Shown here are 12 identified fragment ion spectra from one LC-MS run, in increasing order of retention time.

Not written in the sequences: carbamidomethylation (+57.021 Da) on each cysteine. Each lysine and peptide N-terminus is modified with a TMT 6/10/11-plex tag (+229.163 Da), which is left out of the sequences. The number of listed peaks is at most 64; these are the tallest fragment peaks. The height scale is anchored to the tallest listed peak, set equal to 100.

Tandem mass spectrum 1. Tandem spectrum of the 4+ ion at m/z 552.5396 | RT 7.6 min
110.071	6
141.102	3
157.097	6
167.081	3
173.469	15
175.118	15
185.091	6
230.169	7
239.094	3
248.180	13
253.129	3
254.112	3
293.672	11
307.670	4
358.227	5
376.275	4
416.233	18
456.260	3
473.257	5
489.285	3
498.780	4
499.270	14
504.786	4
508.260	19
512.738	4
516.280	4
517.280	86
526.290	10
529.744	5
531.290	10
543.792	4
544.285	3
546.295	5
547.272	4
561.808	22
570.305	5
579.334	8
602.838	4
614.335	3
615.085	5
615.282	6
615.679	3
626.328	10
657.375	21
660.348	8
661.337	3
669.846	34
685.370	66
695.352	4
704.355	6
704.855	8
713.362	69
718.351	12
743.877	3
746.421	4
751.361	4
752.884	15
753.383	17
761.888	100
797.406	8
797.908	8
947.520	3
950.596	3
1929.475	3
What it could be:
1. ADTPAPSSEASTQRPGHIR [0.99]
Bonds covered: 11 of 18
Fragment matches:
y14²⁺: 761.888
b3: 517.280
y13²⁺: 713.362
b5: 685.370
y12²⁺: 669.846
y10²⁺: 561.808
a5: 657.375
y14³⁺: 508.260
b2: 416.233
y14-H2O²⁺ 13C: 753.383
y1: 175.118
y14-H2O²⁺: 752.884
b3-H2O: 499.270
y11²⁺: 626.328
y9²⁺: 526.290
y15²⁺ 13C: 797.908
y5: 579.334
y13-H2O²⁺ 13C: 704.855
y15²⁺: 797.406
intact tag: 230.169
int PS-CO: 157.097
y13-H2O²⁺: 704.355
int PS: 185.091
imm(H): 110.071
a3: 489.285
int PS-H2O: 167.081
y12-NH3²⁺: 661.337
b4: 614.335
y8-NH3: 947.520

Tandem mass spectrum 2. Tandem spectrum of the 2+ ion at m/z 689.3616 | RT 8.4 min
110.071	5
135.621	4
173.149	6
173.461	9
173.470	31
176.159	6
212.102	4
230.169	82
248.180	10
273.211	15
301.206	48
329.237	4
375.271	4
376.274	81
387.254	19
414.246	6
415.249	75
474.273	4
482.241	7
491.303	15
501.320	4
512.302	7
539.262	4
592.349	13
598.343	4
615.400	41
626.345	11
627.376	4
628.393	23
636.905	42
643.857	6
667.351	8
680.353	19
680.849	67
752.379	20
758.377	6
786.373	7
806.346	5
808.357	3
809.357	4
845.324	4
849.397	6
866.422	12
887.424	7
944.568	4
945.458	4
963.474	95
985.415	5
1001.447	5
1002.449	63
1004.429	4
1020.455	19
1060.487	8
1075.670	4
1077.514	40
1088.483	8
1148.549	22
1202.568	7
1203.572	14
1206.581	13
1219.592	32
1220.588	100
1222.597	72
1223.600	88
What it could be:
1. ANPNCTDK [0.99]
Bonds covered: 7 of 7
Fragment matches:
y6: 963.474
intact tag: 230.169
y1: 376.274
b2: 415.249
parent-NH3²⁺: 680.849
b7: 1002.449
b1: 301.206
y7: 1077.514
y4: 752.379
parent-H2O²⁺: 680.353
a2: 387.254
a1: 273.211
y2: 491.303
y3: 592.349
y5: 866.422
b4: 626.345
y7-NH3: 1060.487
b5: 786.373
y6²⁺: 482.241
b6: 887.424
b3: 512.302
y5-NH3: 849.397
a5: 758.377
b7-NH3: 985.415
int NP: 212.102
y2-NH3: 474.273
y7²⁺: 539.262
y6-H2O: 945.458

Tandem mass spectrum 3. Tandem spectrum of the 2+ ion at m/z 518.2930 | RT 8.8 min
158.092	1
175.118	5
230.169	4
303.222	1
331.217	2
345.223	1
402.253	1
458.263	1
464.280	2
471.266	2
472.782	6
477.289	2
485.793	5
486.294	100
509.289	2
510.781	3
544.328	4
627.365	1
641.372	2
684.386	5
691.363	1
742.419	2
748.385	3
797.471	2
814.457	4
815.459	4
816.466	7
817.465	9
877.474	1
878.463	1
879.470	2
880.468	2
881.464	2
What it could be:
1. TAAAM[Oxidation]GIR [0.90]
Bonds covered: 6 of 7
Fragment matches:
parent-CH4SO²⁺: 486.294
b6-CH4SO: 684.386
y1: 175.118
b4: 544.328
intact tag: 230.169
b6: 748.385
y7-CH4SO: 641.372
parent-H2O²⁺: 509.289
b7-CH4SO: 797.471
b1: 331.217
b5-CH4SO: 627.365
y1-NH3: 158.092
y3: 345.223
b2: 402.253
a1: 303.222
b5: 691.363

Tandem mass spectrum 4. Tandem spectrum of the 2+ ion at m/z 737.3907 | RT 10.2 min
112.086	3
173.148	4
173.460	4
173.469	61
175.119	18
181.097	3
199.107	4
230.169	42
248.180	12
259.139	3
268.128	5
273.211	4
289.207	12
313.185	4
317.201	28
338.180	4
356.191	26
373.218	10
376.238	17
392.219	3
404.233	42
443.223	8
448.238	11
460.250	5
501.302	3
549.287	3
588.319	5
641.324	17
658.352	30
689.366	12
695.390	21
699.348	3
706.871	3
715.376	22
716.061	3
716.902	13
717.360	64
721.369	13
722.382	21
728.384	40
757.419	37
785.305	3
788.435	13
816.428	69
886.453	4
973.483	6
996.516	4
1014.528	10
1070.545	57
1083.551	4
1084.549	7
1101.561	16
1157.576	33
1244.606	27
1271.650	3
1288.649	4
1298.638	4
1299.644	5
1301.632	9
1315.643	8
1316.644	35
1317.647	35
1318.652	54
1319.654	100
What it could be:
1. SSPSEVPTSPTR [0.99]
Bonds covered: 8 of 11
Fragment matches:
b6: 816.428
b5: 717.360
y10: 1070.545
intact tag: 230.169
b2: 404.233
parent-H2O²⁺: 728.384
y7: 757.419
y11: 1157.576
y6: 658.352
b1: 317.201
y3-NH3: 356.191
y1: 175.119
a2: 376.238
y6-NH3: 641.324
b9: 1101.561
a6: 788.435
a1: 289.207
a5: 689.366
y3: 373.218
b8: 1014.528
y4-NH3: 443.223
b4: 588.319
y4: 460.250
b8-H2O: 996.516
b9-H2O: 1083.551
y8: 886.453
int PT: 199.107
y2-NH3: 259.139
int PT-H2O: 181.097
imm(R-NH3): 112.086
b5-H2O: 699.348

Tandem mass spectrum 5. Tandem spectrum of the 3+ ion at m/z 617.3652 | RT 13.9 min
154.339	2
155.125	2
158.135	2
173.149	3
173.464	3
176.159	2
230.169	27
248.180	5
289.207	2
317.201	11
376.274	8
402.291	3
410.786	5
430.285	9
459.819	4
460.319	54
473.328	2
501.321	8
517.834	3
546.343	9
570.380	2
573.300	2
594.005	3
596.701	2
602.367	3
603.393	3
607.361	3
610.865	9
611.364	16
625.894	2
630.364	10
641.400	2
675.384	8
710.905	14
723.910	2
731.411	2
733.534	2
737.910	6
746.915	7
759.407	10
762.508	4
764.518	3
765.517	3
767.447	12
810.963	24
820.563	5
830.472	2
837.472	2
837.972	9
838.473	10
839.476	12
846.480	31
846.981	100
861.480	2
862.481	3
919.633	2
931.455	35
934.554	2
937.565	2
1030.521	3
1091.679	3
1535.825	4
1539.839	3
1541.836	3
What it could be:
1. SLAEEGDVSKK [0.99]
Bonds covered: 10 of 10
Fragment matches:
y4²⁺: 460.319
b7: 931.455
intact tag: 230.169
parent-H2O³⁺: 611.364
y9²⁺: 710.905
y10²⁺: 767.447
b1: 317.201
b5: 759.407
b4: 630.364
y6²⁺: 546.343
y7²⁺: 610.865
b2: 430.285
b3: 501.321
y1: 376.274
y8²⁺: 675.384
b10²⁺: 737.910
y3²⁺: 410.786
y3: 820.563
a4: 602.367
a2: 402.291
y5²⁺: 517.834
b8: 1030.521
y6: 1091.679
y4: 919.633
a1: 289.207
a5: 731.411
y2: 733.534
a3: 473.328

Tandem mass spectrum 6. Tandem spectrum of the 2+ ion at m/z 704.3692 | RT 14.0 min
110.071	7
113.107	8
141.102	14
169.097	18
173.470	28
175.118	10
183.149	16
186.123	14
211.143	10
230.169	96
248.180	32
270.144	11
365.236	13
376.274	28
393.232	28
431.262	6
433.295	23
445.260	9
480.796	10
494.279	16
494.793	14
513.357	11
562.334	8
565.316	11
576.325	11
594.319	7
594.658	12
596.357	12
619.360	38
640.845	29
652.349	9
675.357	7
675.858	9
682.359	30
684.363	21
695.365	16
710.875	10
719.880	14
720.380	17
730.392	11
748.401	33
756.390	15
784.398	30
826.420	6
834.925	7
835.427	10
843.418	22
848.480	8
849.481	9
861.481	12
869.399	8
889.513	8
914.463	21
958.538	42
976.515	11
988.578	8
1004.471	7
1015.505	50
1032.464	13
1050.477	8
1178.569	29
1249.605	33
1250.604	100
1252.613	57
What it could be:
1. YTASCGYK [0.99]
Bonds covered: 7 of 7
Fragment matches:
intact tag: 230.169
y7: 1015.505
b1: 393.232
y1: 376.274
y5: 843.418
y6: 914.463
parent-H2O²⁺: 695.365
b2: 494.279
y4: 756.390
a1: 365.236
b7: 1032.464
y3: 596.357
b3: 565.316
b4: 652.349
b6: 869.399
a7: 1004.471

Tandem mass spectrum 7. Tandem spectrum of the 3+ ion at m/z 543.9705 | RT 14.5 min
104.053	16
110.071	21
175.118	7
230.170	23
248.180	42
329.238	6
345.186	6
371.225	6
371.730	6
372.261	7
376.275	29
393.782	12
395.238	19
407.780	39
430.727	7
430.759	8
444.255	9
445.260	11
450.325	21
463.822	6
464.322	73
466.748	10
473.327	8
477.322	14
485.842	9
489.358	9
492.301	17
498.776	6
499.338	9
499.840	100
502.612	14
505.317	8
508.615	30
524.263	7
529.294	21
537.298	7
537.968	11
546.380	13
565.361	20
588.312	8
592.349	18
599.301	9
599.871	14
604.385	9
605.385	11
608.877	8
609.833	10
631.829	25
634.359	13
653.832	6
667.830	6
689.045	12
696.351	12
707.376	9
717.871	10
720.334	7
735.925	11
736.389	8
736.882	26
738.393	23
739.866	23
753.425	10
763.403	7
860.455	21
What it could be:
1. RPWTPEEEK [0.90]
Bonds covered: 5 of 8
Fragment matches:
y1: 376.275
intact tag: 230.170
y5: 860.455
y3: 634.359
parent-H2O³⁺: 537.968
b4-NH3: 753.425
y2: 505.317
y4: 763.403
y5²⁺: 430.727
b6²⁺: 498.776

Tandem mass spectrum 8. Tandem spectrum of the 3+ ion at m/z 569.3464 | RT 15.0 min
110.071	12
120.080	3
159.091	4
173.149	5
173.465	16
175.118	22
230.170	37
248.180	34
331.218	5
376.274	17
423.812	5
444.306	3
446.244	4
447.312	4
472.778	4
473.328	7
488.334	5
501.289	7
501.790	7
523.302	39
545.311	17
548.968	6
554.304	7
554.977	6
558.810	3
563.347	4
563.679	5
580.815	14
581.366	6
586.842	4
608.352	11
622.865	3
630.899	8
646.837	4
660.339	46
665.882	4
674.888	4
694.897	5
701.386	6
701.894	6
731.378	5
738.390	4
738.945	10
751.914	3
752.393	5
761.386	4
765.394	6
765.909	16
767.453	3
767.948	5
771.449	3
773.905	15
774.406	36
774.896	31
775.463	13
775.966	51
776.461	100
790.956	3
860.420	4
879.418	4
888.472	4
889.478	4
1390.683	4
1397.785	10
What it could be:
1. SEVGEELKK [0.90]
Bonds covered: 5 of 8
Fragment matches:
intact tag: 230.170
b3: 545.311
y1: 376.274
y7²⁺: 630.899
y6²⁺: 581.366
parent-H2O³⁺ 13C: 563.679
b5: 731.378
y4²⁺: 488.334
y3²⁺: 423.812
b2: 446.244
b8²⁺: 665.882
parent-H2O³⁺: 563.347
b6: 860.420

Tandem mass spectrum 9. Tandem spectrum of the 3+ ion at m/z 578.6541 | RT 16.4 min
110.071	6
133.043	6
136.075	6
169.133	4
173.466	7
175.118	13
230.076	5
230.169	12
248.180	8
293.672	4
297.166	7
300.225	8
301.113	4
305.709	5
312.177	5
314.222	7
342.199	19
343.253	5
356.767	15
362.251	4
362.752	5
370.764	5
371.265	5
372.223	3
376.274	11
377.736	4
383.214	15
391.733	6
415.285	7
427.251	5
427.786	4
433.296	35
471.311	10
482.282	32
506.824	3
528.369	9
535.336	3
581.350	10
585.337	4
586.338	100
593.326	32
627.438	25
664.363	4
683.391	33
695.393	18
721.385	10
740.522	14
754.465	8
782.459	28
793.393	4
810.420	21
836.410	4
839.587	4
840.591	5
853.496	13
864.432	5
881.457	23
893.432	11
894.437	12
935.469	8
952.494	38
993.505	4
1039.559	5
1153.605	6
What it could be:
1. LQDPVAADNVVAHR [0.99]
Bonds covered: 13 of 13
Fragment matches:
b3: 586.338
y9: 952.494
b4: 683.391
y4: 482.282
b5: 782.459
y8: 881.457
y7: 810.420
y6: 695.393
y3: 383.214
b6: 853.496
y1: 175.118
intact tag: 230.169
b2: 471.311
y5: 581.350
y9-NH3: 935.469
a5: 754.465
b9: 1153.605
imm(H): 110.071
y2: 312.177
y8-NH3: 864.432
b8: 1039.559
b1: 343.253
int DN: 230.076
int ADN: 301.113
y7-NH3: 793.393

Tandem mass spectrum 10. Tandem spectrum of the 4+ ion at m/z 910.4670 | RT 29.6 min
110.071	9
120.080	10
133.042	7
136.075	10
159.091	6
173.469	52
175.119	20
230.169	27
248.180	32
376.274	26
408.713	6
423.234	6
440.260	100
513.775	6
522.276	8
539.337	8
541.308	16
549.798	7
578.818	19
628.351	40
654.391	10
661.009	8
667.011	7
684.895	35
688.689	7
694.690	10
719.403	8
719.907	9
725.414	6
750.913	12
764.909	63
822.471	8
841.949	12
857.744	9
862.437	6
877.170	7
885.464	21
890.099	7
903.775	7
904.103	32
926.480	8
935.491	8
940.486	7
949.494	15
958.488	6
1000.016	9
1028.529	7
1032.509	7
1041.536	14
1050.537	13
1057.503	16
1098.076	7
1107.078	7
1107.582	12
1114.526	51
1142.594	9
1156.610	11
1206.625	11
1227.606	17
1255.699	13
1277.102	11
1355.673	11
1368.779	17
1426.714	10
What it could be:
1. WREDQVLVICPGSQTTLAQLGCNELTPPAR [0.99]
Bonds covered: 20 of 29
Fragment matches:
y4: 440.260
b10²⁺: 764.909
y10: 1114.526
b8²⁺: 628.351
b9²⁺: 684.895
intact tag: 230.169
b13²⁺: 885.464
y1: 175.119
b7²⁺: 578.818
y11: 1227.606
b9: 1368.779
y5: 541.308
y9: 1057.503
b14²⁺: 949.494
b16-H2O²⁺: 1041.536
b16²⁺: 1050.537
b8: 1255.699
b17²⁺ 13C: 1107.582
b12²⁺: 841.949
b19²⁺: 1206.625
y12: 1355.673
y13: 1426.714
y6: 654.391
b18²⁺: 1142.594
b15²⁺: 1000.016
b6²⁺: 522.276
b14-H2O²⁺: 940.486
imm(C(cam)): 133.042
b17²⁺: 1107.078
b17-H2O²⁺: 1098.076
b4²⁺: 408.713
y4-NH3: 423.234
y16-H2O²⁺: 862.437
imm(W): 159.091

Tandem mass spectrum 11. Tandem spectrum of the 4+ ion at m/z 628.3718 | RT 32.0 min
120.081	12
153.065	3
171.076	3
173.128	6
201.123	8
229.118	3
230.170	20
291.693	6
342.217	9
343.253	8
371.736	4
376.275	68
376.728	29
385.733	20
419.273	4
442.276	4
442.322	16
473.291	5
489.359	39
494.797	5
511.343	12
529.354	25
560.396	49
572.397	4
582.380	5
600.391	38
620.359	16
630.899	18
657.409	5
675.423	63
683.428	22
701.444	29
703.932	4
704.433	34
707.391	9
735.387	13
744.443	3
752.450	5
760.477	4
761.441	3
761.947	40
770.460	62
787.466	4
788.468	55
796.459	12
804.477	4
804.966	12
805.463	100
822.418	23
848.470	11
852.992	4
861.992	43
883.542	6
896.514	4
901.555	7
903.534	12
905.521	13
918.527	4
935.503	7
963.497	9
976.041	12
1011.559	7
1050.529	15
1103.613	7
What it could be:
1. LVSATSLSDFKDLDALK [0.99]
Bonds covered: 16 of 16
Fragment matches:
y10²⁺: 805.463
y1: 376.275
y4: 675.423
b6-H2O: 770.460
b6: 788.468
y3: 560.396
b12²⁺: 861.992
y9²⁺: 761.947
y2: 489.359
b4: 600.391
y8²⁺: 704.433
b5: 701.444
b3: 529.354
b5-H2O: 683.428
intact tag: 230.170
y7²⁺: 630.899
b2: 442.322
int DFK: 620.359
y12²⁺: 905.521
int DFKD: 735.387
imm(F): 120.081
y10-H2O²⁺: 796.459
b14²⁺: 976.041
b3-H2O: 511.343
y6: 903.534
int SDFK: 707.391
int SL: 201.123
b1: 343.253
b9: 1103.613
b15²⁺: 1011.559
b7: 901.555
int SL-CO: 173.128
b7-H2O: 883.542
y4-H2O: 657.409
int KD: 473.291
b4-H2O: 582.380
b11²⁺: 804.477
a6: 760.477
y12-H2O²⁺: 896.514
b13²⁺: 918.527
a4: 572.397
int DL: 229.118

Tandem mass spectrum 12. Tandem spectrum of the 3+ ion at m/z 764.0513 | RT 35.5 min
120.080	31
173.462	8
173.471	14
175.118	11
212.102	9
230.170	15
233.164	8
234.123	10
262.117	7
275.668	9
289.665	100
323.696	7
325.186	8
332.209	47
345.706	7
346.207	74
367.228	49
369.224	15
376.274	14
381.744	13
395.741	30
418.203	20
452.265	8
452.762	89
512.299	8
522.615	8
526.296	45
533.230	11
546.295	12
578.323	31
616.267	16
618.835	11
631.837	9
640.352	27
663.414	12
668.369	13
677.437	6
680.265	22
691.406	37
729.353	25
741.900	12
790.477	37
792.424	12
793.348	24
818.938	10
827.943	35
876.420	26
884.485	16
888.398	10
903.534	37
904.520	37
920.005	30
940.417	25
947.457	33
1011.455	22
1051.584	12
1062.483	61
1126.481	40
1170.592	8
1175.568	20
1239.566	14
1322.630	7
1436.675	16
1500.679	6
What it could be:
1. HPNIVNFLDAFLM[Oxidation]DNER [0.99]
Bonds covered: 14 of 16
Fragment matches:
b3²⁺: 289.665
b6²⁺: 452.762
b4²⁺: 346.207
y9-CH4SO: 1062.483
b1: 367.228
b7²⁺: 526.296
y9: 1126.481
b5: 790.477
b6: 904.520
b4: 691.406
y8-CH4SO: 947.457
imm(F): 120.080
b3: 578.323
b5²⁺: 395.741
b9²⁺: 640.352
y7-CH4SO: 876.420
y7: 940.417
y6-CH4SO: 729.353
y6: 793.348
y5: 680.265
y8: 1011.455
y3: 418.203
y10-CH4SO: 1175.568
y5-CH4SO: 616.267
y12-CH4SO: 1436.675
intact tag: 230.170
y10: 1239.566
a4: 663.414
b7: 1051.584
y1: 175.118
y4: 533.230
int NF-CO: 234.123
int PN: 212.102
b9-NH3²⁺: 631.837
int PNI: 325.186
y11-CH4SO: 1322.630
int NF: 262.117
y12: 1500.679

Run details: The sample analysed here came from Thermochaetoides thermophila. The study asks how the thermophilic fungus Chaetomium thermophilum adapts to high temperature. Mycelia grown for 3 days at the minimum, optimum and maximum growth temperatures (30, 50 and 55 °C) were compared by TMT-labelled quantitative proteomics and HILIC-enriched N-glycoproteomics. Sample conditions: strain: CGMCC 3.17990; material: mycelium; medium: CCM medium; time: 3 days growth; temperature: 30, 50 and 55 °C mixed in one TMT set; fraction: 12. Proteins were cut into peptides with trypsin. Peptides were fragmented with HCD and the spectra were recorded on Q Exactive Plus.